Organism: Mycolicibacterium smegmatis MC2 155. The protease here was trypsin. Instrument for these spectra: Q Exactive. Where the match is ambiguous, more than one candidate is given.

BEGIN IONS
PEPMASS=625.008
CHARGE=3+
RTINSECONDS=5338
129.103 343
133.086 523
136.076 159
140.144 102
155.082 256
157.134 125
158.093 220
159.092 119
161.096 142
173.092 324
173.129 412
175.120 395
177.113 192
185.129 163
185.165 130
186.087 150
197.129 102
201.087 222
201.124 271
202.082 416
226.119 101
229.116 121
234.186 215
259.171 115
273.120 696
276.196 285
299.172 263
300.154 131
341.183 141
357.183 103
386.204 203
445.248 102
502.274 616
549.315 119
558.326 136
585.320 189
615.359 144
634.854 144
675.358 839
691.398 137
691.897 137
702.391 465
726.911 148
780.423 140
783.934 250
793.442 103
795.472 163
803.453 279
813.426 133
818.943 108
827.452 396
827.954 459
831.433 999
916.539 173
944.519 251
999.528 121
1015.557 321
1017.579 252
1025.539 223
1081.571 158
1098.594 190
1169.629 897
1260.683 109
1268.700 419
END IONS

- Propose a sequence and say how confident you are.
  AELDALGWTLKPGAQFR
Estimated probability: 0.99

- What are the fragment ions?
  158.093 = y(1)-NH3; 159.092 = immonium W; 173.092 = a(2); 175.120 = y(1); 201.087 = b(2); 226.119 = PGA internal; 300.154 = LDA internal; 675.358 = y(6); 780.423 = y(14)(2+); 803.453 = y(7); 827.954 = y(15)-H2O(2+); 916.539 = y(8); 1017.579 = y(9); 1260.683 = y(11)

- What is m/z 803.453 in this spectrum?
  Peak at m/z 803.453, assigned y(7): the last 7 residues (KPGAQFR), charge 1+.

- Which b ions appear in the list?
  b2.